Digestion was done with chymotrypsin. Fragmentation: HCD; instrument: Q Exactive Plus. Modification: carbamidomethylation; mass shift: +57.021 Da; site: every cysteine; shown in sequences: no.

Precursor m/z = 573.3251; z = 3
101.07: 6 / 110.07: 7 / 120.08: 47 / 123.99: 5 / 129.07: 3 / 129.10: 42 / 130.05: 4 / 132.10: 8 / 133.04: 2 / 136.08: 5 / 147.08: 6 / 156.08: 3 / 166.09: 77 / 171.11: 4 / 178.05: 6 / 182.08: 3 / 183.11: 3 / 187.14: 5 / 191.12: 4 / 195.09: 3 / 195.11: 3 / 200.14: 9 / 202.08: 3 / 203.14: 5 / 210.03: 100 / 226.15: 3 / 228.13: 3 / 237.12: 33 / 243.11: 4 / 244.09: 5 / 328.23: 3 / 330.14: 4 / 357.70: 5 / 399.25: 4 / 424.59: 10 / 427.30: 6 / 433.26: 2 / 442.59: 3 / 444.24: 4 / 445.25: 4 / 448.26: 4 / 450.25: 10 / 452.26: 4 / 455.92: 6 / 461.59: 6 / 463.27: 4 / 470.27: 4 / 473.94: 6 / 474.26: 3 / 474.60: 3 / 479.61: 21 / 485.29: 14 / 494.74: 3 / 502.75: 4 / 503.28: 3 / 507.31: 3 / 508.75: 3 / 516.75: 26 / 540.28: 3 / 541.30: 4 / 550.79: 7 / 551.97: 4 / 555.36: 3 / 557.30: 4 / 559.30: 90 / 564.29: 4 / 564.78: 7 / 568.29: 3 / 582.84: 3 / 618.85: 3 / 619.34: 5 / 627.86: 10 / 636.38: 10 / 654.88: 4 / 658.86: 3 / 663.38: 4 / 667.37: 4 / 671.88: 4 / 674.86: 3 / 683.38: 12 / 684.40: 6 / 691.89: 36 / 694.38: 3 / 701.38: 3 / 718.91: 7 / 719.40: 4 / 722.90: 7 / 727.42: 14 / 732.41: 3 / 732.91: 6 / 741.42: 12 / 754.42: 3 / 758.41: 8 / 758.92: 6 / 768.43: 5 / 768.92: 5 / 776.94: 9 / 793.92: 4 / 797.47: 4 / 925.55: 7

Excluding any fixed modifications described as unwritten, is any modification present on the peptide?
No reportable modification.

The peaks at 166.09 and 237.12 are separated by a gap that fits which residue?
The separation is 71.03, consistent with alanine (A) at residue mass 71.04.

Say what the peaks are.
y1 = 166.09 | y2 = 237.12 | b2 = 200.14 | b3 = 328.23 | b4 = 427.30 | b5 = 555.36 | b6 = 684.40 | b7²⁺ = 399.25 | b8 = 925.55 | b8²⁺ = 463.27 | b11²⁺ = 627.86 | b12²⁺ = 691.89 | b13²⁺ = 741.42 | b14²⁺ = 776.94 | b2-NH3 = 183.11 | b6-NH3 = 667.37 | b11-H2O²⁺ = 618.85 | b11-NH3²⁺ = 619.34 | b12-NH3²⁺ = 683.38 | b13-H2O²⁺ = 732.41 | b13-NH3²⁺ = 732.91 | b14-NH3²⁺ = 768.43 | internal SNQ = 330.14 | Imm-Q = 101.07 | Imm-F = 120.08

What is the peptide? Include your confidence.
AKKVQELQKSNQVAF
Confidence: 0.99
Could also be: none close

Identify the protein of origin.
Exocyst complex component 5 (EXOC5, O00471), residues 79 to 93.

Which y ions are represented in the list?
y1 and y2.